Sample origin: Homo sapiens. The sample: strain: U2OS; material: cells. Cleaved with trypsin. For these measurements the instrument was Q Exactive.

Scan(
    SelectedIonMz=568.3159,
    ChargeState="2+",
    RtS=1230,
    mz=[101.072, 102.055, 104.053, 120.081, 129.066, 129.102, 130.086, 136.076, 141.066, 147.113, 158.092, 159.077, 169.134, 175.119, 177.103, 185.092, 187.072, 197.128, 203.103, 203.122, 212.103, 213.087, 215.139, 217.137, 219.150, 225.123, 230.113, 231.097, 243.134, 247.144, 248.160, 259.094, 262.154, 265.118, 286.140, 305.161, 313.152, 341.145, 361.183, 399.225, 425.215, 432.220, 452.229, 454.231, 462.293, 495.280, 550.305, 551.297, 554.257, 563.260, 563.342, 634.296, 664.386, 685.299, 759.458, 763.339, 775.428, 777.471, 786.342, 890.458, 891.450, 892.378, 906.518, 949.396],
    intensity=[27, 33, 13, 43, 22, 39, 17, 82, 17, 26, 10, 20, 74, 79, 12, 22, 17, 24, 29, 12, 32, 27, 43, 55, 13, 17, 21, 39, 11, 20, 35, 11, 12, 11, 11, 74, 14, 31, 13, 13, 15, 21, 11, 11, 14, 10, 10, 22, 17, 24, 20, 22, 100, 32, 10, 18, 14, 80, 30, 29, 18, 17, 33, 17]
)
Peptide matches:
1. GATEITTTITK	confident, 99%
Mods: none | Formula: C48H86N12O19 | Precursor mass error: +3.5 ppm | Intensity explained: 33% | Backbone bonds with an ion: 8 of 10 | Measured neutral mass: 1134.617 Da
Peak annotations: 101.072 [a2] | 102.055 [Imm-E] | 129.066 [b2] | 129.102 [y1-H2O] | 130.086 [y1-NH3] | 147.113 [y1] | 212.103 [b3-H2O] | 230.113 [b3] | 248.160 [y2] | 341.145 [b4-H2O] | 454.231 [b5-H2O] | 462.293 [y4] | 495.280 [y9-H2O^2] | 563.342 [y5] | 664.386 [y6] | 759.458 [y7-H2O] | 777.471 [y7] | 906.518 [y8]
Another precursor seems to contribute: ELEEAMAGER, charge 2, m/z 567.76; its peaks: 175.119 [y1] | 243.134 [b2] | 361.183 [y3] | 432.220 [y4] | 563.260 [y5] | 634.296 [y6] | 763.339 [y7] | 892.378 [y8]